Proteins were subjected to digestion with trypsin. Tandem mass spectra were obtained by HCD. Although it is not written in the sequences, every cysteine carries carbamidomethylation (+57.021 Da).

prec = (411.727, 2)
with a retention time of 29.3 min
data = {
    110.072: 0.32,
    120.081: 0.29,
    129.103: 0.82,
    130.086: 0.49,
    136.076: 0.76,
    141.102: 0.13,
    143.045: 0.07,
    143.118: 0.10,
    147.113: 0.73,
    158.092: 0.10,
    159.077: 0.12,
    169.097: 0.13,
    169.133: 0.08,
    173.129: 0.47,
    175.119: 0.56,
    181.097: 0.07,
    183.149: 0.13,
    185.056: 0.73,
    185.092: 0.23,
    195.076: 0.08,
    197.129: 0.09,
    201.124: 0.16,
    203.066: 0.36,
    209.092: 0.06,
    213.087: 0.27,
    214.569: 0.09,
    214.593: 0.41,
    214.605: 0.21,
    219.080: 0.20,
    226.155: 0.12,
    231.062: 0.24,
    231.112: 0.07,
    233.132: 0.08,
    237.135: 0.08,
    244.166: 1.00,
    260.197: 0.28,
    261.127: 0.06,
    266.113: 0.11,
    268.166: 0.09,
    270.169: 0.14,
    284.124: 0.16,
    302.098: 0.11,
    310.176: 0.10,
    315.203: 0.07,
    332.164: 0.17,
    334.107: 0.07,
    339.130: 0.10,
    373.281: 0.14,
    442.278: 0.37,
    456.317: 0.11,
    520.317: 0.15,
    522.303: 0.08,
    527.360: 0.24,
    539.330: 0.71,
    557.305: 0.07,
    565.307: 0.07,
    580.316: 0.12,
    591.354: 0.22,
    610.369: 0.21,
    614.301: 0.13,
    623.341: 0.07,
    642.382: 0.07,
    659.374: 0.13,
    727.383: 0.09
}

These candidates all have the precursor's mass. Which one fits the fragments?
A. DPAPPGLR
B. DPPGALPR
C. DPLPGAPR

A = DPAPPGLR.

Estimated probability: 95%
Ion assignments: 175.119 [y(1)], 442.278 [y(4)], 539.330 [y(5)], 270.169 [y(5)++], 610.369 [y(6)], 213.087 [b(2)], 284.124 [b(3)], 158.092 [y(1)-NH3], 522.303 [y(5)-NH3], 195.076 [b(2)-H2O], 266.113 [b(3)-H2O], 185.092 [a(2)], 268.166 [internal PGL]
Likely co-fragmented peptide: DDAM[Oxidation]LLK, 2+, precursor 411.21. Ions: 147.113 [y(1)], 231.062 [b(2)], 260.197 [y(2)], 302.098 [b(3)], 373.281 [y(3)], 520.317 [y(4)], 591.354 [y(5)]